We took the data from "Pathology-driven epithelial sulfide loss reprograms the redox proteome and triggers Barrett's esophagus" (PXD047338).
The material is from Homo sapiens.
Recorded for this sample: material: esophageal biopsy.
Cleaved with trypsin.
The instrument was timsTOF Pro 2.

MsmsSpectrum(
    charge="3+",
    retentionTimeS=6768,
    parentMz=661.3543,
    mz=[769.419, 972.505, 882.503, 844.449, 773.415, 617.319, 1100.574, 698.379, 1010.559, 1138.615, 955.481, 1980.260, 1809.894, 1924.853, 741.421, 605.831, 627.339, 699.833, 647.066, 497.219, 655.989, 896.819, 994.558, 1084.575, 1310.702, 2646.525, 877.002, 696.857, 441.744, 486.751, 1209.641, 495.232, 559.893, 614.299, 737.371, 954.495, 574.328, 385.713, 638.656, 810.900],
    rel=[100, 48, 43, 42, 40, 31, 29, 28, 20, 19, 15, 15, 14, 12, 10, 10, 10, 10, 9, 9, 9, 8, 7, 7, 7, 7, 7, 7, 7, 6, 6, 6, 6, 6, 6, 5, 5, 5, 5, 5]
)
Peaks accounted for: {"y7": 844.449, "y8 +Q": 972.505, "b7": 769.419, "b9 +QI": 1010.559, "b10 +Q": 1138.615, "b11++ +D": 627.339, "y8-H2O": 954.495, "y8-NH3": 955.481, "a7": 741.421}
Peptide candidates:
1. AALDLERQIQDADRVIR, 90%
Calculated mass: 1981.0705 Da; Precursor error: -14.8 ppm; Backbone bonds with an ion: 4 of 16; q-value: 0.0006; Residues whose order the peaks leave open: A1-R7, Q8-I9, A12-R17